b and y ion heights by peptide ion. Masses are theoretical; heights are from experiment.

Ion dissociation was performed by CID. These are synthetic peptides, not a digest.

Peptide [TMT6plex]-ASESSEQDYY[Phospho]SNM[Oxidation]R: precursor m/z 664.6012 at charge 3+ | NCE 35
262.12 → 43 y4(2+)
301.21 → 86 b1
322.15 → 71 y2
383.63 → 57 y5(2+)
388.24 → 57 b2
436.20 → 143 y3
465.16 → 385 y6(2+)
517.28 → 185 b3
523.23 → 999 y4
586.71 → 628 y8(2+)
604.31 → 428 b4
651.23 → 114 y9(2+)
691.35 → 257 b5
694.74 → 71 y10(2+)
738.26 → 43 y11(2+)
766.26 → 699 y5
802.78 → 57 y12(2+)
820.39 → 457 b6
846.30 → 43 y13(2+)
929.32 → 271 y6
948.45 → 257 b7
1044.35 → 228 y7
1063.47 → 357 b8
1172.41 → 57 y8
1226.54 → 29 b9

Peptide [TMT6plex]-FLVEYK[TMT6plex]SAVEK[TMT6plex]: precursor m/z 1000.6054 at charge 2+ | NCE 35
376.28 → 709 y1
377.24 → 669 b1
490.32 → 859 b2
505.32 → 490 y2
560.36 → 100 y6(2+)
589.39 → 669 b3
604.39 → 300 y3
619.88 → 130 b6(2+)
641.89 → 450 y7(2+)
663.40 → 120 b7(2+)
675.42 → 350 y4
698.92 → 290 b8(2+)
706.41 → 240 y8(2+)
718.43 → 919 b4
748.45 → 340 b9(2+)
755.95 → 170 y9(2+)
762.46 → 999 y5
812.97 → 819 b10(2+)
881.50 → 330 b5
1119.71 → 669 y6
1238.75 → 739 b6
1282.78 → 949 y7
1325.79 → 280 b7
1396.82 → 390 b8
1411.82 → 869 y8
1495.89 → 509 b9
1510.89 → 420 y9
1623.97 → 370 y10
1624.94 → 789 b10

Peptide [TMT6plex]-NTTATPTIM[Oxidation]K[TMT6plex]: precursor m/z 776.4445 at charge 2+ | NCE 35
617.35 → 500 b4
718.39 → 999 b5
834.50 → 749 y5
935.54 → 250 y6

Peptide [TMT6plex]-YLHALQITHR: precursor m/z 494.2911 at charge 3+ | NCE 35
175.12 → 197 y1
312.18 → 37 y2
322.19 → 777 b3(2+)
327.69 → 160 y5(2+)
357.71 → 888 b4(2+)
384.23 → 86 y6(2+)
393.23 → 123 b1
413.23 → 271 y3
414.25 → 382 b5(2+)
419.75 → 210 y7(2+)
478.28 → 715 b6(2+)
488.28 → 345 y8(2+)
506.32 → 247 b2
526.31 → 567 y4
534.82 → 99 b7(2+)
585.35 → 25 b8(2+)
643.38 → 234 b3
653.88 → 345 b9(2+)
654.37 → 999 y5
714.41 → 99 b4
767.45 → 234 y6
827.50 → 49 b5
838.49 → 99 y7

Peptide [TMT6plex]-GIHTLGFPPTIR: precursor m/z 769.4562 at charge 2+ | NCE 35
287.19 → 220 b1
288.20 → 220 y2
389.25 → 20 y3
400.28 → 340 b2
404.75 → 50 b6(2+)
478.28 → 290 b7(2+)
486.30 → 80 y4
501.29 → 20 y9(2+)
526.81 → 50 b8(2+)
537.33 → 320 b3
569.82 → 70 y10(2+)
575.33 → 10 b9(2+)
583.36 → 769 y5
625.86 → 70 b10(2+)
626.36 → 40 y11(2+)
638.38 → 270 b4
682.40 → 40 b11(2+)
730.42 → 230 y6
751.47 → 609 b5
787.45 → 609 y7
808.49 → 380 b6
900.53 → 420 y8
955.56 → 999 b7
1001.58 → 529 y9
1052.61 → 30 b8
1138.64 → 589 y10
1149.66 → 10 b9
1250.71 → 210 b10
1251.72 → 110 y11
1363.79 → 170 b11

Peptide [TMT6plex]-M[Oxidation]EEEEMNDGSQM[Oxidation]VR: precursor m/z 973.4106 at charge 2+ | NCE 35
377.21 → 20 b1
421.22 → 10 y3
506.25 → 30 b2
549.28 → 10 y4
635.29 → 30 b3
636.31 → 30 y5
693.33 → 999 y6
764.33 → 90 b4
808.36 → 60 y7
893.38 → 90 b5
922.40 → 40 y8
1024.42 → 50 b6
1053.45 → 90 y9
1138.46 → 60 b7
1182.49 → 80 y10
1253.49 → 929 b8
1310.51 → 20 b9
1311.53 → 70 y11
1397.54 → 20 b10
1440.57 → 40 y12
1525.60 → 20 b11
1569.62 → 30 y13
1672.63 → 10 b12
1771.70 → 30 b13

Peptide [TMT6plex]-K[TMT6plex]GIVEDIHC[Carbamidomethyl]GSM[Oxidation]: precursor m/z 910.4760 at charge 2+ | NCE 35
470.14 → 140 y4
550.84 → 260 b6(2+)
587.43 → 140 b1
588.75 → 60 y10(2+)
607.20 → 310 y5
617.27 → 10 y11(2+)
644.45 → 30 b2
675.91 → 490 b8(2+)
720.28 → 340 y6
755.93 → 400 b9(2+)
757.53 → 130 b3
784.44 → 160 b10(2+)
827.95 → 290 b11(2+)
835.31 → 120 y7
856.60 → 270 b4
964.35 → 40 y8
985.64 → 180 b5
1063.42 → 40 y9
1100.67 → 999 b6
1176.50 → 10 y10
1213.76 → 330 b7
1233.52 → 60 y11
1350.81 → 190 b8

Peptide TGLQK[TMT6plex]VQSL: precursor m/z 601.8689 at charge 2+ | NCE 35
219.13 → 30 y2
272.16 → 60 b3
347.19 → 160 y3
379.24 → 60 b5(2+)
400.22 → 80 b4
402.26 → 20 y5(2+)
428.78 → 250 b6(2+)
446.26 → 110 y4
466.29 → 90 y6(2+)
492.81 → 859 b7(2+)
522.83 → 250 y7(2+)
536.32 → 999 b8(2+)
551.35 → 20 y8(2+)
757.48 → 350 b5
803.52 → 190 y5
856.55 → 689 b6
931.58 → 60 y6
984.60 → 40 b7
1044.66 → 20 y7

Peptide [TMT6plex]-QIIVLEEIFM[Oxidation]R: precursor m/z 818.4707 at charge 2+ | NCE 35
322.15 → 20 y2
358.23 → 799 b1
469.22 → 70 y3
471.31 → 779 b2
582.31 → 480 y4
583.32 → 120 y9(2+)
584.40 → 999 b3
683.47 → 759 b4
711.35 → 410 y5
796.55 → 490 b5
840.39 → 190 y6
925.59 → 719 b6
953.48 → 380 y7
1052.54 → 490 y8
1054.63 → 929 b7
1165.63 → 549 y9
1167.72 → 440 b8
1278.71 → 450 y10
1314.79 → 210 b9
1461.82 → 80 b10

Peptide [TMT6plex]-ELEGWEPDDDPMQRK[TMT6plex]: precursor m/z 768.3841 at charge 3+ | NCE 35
330.72 → 10 y3(2+)
359.21 → 30 b1
376.28 → 60 y1
444.77 → 999 y5(2+)
472.30 → 20 b2
502.28 → 210 y6(2+)
559.79 → 80 y7(2+)
601.34 → 70 b3
658.36 → 20 b4
660.44 → 20 y3
665.83 → 100 y9(2+)
730.36 → 40 y10(2+)
823.40 → 10 y11(2+)
844.44 → 30 b5
851.91 → 80 y12(2+)
888.53 → 30 y5
916.43 → 30 y13(2+)
964.44 → 20 b14(2+)
972.97 → 30 y14(2+)
973.48 → 160 b6
1185.56 → 70 b8
1300.59 → 100 b9
1415.62 → 240 b10

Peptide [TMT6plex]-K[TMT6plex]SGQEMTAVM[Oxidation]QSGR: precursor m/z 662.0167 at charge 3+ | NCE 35
430.27 → 333 b4(2+)
494.80 → 666 b5(2+)
560.32 → 666 b6(2+)
610.84 → 666 b7(2+)
646.36 → 999 b8(2+)
695.89 → 666 b9(2+)

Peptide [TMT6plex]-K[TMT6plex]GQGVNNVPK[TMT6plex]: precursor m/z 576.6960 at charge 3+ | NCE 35
237.17 → 20 y2(2+)
294.22 → 20 b1(2+)
322.73 → 10 b2(2+)
376.28 → 230 y1
386.76 → 80 b3(2+)
415.27 → 100 b4(2+)
450.28 → 110 y6(2+)
464.80 → 140 b5(2+)
473.33 → 959 y2
521.82 → 150 b6(2+)
542.82 → 40 y8(2+)
572.40 → 20 y3
578.85 → 90 b7(2+)
587.43 → 20 b1
628.38 → 999 b8(2+)
644.45 → 20 b2
676.91 → 30 b9(2+)
686.44 → 70 y4
772.51 → 20 b3
800.48 → 70 y5
829.53 → 10 b4
928.60 → 20 b5
956.57 → 10 y7
1255.75 → 20 b8